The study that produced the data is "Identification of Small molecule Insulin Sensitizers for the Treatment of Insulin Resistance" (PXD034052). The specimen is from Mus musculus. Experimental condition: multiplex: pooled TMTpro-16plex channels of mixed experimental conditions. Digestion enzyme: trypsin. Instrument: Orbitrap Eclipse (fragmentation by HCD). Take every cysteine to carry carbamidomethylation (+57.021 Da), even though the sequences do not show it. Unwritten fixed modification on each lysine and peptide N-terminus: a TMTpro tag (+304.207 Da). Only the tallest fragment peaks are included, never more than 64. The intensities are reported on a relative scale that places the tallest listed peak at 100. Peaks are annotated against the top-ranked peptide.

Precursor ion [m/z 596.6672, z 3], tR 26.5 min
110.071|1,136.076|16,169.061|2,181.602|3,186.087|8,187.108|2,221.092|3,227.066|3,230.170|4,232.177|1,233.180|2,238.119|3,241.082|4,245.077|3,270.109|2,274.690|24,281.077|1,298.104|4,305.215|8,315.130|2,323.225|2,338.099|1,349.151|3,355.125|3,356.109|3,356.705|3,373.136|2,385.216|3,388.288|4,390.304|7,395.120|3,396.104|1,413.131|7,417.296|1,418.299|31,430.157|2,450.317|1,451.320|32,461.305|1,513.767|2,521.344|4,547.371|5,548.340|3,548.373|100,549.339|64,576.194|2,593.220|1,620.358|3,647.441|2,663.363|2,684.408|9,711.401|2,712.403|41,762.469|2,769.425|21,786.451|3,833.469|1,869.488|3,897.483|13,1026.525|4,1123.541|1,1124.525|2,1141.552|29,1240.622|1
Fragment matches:
451.32 y1
548.37 y2
274.69 y2^2
647.44 y3
762.47 y4
418.30 b1
549.34 b2
712.40 b3
769.43 b4
897.48 b5
1026.53 b6
1141.55 b7
1240.62 b8
1123.54 b7-H2O
1124.53 b7-NH3
390.30 a1
521.34 a2
684.41 a3
869.49 a5
186.09 internal GQ
221.09 internal YG
227.07 internal ED-H2O
245.08 internal ED
315.13 internal GQE
349.15 internal YGQ
355.13 internal QED-H2O
373.14 internal QED
430.16 internal GQED
136.08 imm(Y)
305.22 intact tag
Candidate: LMYGQEDVPK [99%]
Elemental formula: C68[13C]14H132N14[15N]4O23S; Calculated mass: 1786.9785 Da; Intensity explained: 84%; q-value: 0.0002; Protein: Large ribosomal subunit protein mL45 (Mrpl45, Q9D0Q7); Location: 231-240; Taxon: Mus musculus; Neutral mass: 1786.980 Da; Order not shown by the fragments: none